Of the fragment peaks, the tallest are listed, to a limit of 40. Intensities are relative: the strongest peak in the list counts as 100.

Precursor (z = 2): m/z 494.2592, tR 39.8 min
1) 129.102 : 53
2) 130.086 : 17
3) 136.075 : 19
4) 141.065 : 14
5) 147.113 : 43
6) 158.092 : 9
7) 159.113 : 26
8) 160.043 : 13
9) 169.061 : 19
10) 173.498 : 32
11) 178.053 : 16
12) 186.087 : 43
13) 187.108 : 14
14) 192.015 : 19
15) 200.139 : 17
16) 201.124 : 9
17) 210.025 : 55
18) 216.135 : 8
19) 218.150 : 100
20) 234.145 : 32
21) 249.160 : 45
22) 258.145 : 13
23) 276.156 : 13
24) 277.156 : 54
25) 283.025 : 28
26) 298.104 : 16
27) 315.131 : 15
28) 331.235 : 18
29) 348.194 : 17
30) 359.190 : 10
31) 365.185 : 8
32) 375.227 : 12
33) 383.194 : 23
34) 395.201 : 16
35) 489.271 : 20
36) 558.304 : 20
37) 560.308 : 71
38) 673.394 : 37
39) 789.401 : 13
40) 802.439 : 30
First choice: ANELANVEK
Conf.: 0.99
Formula: C41H70N12O16; Monoisotopic mass: 986.5033 Da; Precursor mass error: +0.6 ppm; Share of listed intensity explained: 39%; Cleavages seen: 7 of 8; Species: Mus musculus; Observed mass: 986.504 Da
Annotated peaks: 129.102 y1-H2O, 130.086 y1-NH3, 147.113 y1, 158.092 a2, 169.061 b2-NH3, 186.087 b2, 258.145 y2-H2O, 276.156 y2, 298.104 b3-NH3, 315.131 b3, 375.227 y3, 489.271 y4, 560.308 y5, 673.394 y6, 802.439 y7

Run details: This sample is of Mus musculus origin. Digest: trypsin. The fragmentation method was HCD, and the measurements were made on Orbitrap Fusion Lumos.